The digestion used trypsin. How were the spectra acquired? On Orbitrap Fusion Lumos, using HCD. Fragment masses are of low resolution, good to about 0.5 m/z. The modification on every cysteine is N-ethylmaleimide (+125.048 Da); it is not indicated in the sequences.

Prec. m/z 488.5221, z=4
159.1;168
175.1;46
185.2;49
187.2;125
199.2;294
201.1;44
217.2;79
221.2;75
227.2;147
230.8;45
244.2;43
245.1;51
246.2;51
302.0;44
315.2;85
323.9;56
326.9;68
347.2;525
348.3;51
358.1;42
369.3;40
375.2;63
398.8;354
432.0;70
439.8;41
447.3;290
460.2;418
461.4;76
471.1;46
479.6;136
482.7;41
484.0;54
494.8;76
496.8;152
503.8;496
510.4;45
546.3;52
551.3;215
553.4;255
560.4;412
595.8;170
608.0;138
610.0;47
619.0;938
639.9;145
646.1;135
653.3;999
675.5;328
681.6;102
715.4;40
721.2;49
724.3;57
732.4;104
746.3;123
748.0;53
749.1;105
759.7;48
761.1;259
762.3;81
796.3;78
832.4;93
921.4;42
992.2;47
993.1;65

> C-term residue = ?
Arginine, R.

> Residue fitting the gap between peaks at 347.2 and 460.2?
Difference 113.0, in line with leucine or isoleucine (L/I) (residue mass 113.1).

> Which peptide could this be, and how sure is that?
RFLAHGNPLLADWITAR - almost certain

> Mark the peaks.
159.1: imm(W); 175.1: y1+; 347.2: y3+; 398.8: b7++; 447.3: b8++; 460.2: y4+; 471.1: b4-NH3+; 503.8: b9++; 551.3: b10-H2O++; 560.4: b10++; 595.8: b11++; 646.1: y5+; 653.3: b12++; 732.4: y13++; 746.3: b13++; 761.1: y6+; 796.3: b7+; 832.4: y7+

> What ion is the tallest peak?
Assignment for m/z 653.3: b12++, i.e. the first 12 residues (RFLAHGNPLLAD), charge 2+.